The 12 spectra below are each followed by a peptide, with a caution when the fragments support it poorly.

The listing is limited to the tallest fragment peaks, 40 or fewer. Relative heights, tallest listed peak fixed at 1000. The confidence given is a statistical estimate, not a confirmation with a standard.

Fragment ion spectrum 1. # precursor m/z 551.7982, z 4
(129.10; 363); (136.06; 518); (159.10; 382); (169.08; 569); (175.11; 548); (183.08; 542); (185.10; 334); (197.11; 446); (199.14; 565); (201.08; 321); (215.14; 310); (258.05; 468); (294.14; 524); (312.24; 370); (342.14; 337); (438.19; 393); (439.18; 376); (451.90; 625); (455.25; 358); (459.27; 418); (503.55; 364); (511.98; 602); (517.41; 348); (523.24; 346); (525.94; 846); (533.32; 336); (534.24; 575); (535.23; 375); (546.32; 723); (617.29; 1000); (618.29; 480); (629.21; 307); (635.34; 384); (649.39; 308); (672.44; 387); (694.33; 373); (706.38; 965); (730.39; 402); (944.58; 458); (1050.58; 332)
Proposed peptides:
* RKM[Oxidation]DADGFLPITLIASFHR | 99%
Modifications: oxidation on M3 | Calculated mass: 2203.1572 Da
Peak assignments:
- 129.10: a1
- 175.11: y1
- 294.14: y2-H2O
- 312.24: y2
- 459.27: y3
- 525.94: b9 2+
- 546.32: y4
- 617.29: y5
- 730.39: y6
- 944.58: y8
- 1050.58: b9

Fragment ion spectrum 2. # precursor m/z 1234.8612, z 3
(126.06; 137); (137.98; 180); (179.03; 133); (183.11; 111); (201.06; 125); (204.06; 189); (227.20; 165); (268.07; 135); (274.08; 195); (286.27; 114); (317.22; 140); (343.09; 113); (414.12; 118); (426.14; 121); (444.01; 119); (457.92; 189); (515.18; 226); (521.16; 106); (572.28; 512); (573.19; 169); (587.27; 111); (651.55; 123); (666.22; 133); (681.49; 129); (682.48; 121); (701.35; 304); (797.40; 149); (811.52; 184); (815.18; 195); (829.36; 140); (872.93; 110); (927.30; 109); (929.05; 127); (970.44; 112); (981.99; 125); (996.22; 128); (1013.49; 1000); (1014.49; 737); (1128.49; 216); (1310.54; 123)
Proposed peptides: unassigned

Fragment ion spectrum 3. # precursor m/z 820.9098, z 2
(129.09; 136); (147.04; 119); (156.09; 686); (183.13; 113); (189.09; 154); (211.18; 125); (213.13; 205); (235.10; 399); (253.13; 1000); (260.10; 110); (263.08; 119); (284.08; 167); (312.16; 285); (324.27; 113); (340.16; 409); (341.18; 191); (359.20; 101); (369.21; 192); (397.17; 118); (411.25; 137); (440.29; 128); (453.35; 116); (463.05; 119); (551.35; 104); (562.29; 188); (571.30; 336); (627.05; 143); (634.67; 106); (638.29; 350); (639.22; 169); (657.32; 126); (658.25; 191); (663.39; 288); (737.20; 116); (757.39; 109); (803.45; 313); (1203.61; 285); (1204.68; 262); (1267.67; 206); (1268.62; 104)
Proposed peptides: unassigned

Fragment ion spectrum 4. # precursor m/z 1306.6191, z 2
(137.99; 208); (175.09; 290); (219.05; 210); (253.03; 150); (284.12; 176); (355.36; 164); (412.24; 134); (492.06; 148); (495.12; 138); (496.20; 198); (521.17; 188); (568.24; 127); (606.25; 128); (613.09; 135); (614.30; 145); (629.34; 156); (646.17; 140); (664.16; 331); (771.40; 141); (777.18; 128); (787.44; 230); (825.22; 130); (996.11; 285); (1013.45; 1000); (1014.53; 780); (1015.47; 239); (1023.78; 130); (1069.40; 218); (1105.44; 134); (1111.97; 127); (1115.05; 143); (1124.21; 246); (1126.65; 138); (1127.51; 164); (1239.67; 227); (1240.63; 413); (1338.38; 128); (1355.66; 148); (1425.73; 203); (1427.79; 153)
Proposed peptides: unknown

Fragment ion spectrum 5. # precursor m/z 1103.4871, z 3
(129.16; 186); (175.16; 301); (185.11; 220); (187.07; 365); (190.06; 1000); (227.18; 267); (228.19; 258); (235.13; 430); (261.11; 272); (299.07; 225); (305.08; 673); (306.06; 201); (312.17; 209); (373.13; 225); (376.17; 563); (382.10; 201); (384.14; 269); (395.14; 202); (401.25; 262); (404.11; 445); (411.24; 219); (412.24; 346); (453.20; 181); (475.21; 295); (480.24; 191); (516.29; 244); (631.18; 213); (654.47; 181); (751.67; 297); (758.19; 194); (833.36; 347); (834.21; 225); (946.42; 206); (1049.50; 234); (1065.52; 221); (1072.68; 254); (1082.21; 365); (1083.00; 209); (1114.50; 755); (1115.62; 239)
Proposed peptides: none found

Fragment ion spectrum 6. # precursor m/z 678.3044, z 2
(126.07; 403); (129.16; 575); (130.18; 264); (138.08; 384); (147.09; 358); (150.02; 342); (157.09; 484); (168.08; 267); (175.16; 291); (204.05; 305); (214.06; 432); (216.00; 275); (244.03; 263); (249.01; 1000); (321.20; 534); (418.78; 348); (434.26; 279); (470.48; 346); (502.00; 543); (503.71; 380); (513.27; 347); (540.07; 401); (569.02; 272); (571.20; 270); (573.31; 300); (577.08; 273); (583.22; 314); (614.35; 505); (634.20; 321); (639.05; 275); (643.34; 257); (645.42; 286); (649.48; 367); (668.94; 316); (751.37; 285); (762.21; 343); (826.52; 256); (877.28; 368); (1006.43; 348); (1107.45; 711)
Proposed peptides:
* TM[Oxidation]TEDQEALSSK | 99%
Modifications: oxidation on M2 | Calculated mass: 1354.5922 Da
Peak assignments:
- 129.16: y1-H2O
- 147.09: y1
- 216.00: y2-H2O
- 249.01: b2
- 321.20: y3
- 434.26: y4
- 503.71: y9 2+
- 577.08: b5-NH3
- 634.20: y6
- 668.94: p-H2O 2+
- 762.21: y7
- 877.28: y8
- 1006.43: y9
- 1107.45: y10

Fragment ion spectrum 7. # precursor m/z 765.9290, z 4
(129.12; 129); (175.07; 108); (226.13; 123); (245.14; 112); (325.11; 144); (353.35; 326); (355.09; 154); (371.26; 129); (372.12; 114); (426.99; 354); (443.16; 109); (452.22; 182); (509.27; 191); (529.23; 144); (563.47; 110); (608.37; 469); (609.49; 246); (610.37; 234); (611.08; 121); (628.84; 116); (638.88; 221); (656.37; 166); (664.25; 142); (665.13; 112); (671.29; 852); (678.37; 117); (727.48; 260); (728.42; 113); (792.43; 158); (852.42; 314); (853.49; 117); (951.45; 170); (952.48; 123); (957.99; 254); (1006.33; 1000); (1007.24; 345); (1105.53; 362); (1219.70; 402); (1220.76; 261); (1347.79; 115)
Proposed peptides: none found

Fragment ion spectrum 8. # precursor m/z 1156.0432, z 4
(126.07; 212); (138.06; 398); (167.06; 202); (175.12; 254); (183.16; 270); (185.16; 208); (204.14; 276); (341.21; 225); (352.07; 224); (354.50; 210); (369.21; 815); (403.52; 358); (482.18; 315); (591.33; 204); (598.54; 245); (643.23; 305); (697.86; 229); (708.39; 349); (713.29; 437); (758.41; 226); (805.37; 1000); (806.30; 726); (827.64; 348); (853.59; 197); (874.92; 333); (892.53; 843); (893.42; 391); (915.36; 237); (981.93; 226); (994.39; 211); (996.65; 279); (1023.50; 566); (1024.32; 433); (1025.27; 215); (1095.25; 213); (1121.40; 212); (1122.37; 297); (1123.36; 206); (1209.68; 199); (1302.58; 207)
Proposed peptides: no reliable match

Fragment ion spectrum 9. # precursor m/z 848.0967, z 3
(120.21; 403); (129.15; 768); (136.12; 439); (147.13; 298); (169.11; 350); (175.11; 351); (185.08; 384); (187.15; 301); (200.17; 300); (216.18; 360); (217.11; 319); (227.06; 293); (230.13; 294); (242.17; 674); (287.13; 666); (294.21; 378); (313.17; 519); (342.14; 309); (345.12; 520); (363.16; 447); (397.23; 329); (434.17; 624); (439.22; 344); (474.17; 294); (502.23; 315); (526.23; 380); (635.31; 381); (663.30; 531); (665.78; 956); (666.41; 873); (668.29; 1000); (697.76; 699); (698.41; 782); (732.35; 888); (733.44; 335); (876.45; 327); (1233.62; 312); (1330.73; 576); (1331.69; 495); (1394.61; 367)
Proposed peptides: not identified

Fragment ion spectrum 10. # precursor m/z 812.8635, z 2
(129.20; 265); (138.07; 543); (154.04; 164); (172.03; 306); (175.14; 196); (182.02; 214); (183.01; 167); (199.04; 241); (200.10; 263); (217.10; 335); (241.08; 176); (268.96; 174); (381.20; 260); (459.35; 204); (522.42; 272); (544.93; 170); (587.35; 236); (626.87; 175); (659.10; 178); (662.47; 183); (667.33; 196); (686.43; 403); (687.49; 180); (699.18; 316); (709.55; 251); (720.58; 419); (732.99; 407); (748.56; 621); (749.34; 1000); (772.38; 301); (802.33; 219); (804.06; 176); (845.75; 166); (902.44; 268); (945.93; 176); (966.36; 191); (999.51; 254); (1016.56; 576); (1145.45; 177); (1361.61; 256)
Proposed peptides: no reliable match

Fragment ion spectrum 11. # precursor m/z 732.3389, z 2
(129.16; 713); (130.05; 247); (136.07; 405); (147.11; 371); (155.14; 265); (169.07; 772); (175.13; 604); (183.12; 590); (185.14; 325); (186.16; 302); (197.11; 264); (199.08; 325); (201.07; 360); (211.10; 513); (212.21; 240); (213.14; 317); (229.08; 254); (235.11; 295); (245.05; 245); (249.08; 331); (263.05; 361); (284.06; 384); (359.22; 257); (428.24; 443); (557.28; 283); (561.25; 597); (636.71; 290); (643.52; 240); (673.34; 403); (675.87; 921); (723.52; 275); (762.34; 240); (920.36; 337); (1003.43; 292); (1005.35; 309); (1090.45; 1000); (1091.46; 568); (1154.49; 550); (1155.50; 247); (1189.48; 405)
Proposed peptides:
* LPVSM[Oxidation]EDDGLSER | 99%
Modifications: oxidation on M5 | Calculated mass: 1462.6610 Da
Peak assignments:
- 175.13: y1
- 183.12: a2
- 211.10: b2
- 561.25: y5
- 673.34: b6
- 675.87: y12 2+
- 723.52: p-H2O 2+
- 920.36: y8
- 1154.49: y10
- 1155.50: y10 M+1

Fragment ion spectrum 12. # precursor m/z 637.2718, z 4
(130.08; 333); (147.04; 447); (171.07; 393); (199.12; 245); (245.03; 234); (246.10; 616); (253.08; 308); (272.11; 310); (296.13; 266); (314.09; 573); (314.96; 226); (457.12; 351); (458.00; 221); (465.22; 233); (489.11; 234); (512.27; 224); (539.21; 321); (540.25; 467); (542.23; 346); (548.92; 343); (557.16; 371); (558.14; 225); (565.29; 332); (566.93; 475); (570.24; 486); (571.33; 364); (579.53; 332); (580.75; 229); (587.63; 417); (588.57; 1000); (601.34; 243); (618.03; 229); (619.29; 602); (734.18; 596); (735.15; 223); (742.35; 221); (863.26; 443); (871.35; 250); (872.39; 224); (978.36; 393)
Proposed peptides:
* DHFGLEGDEESTM[Oxidation]LEDSVS[Phospho]PKK | 90%
* DHFGLEGDEESTM[Oxidation]LEDS[Phospho]VSPKK | 5%
Localization is not certain.
Modifications: oxidation on M13 and phosphorylation on S19 | Calculated mass: 2545.0567 Da
Peak assignments, assuming the first:
- 147.04: y1
- 253.08: b2
- 457.12: b4
- 539.21: y4
- 540.25: y5-H3PO4
- 565.29: b10 2+
- 570.24: b5
- 742.35: y7-H3PO4
- 871.35: b8

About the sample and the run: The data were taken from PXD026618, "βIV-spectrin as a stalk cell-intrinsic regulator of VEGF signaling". The sample is from Mus musculus. What were the spectra measured on? Orbitrap Fusion Lumos. MS2 resolution: low (0.5 m/z tolerance).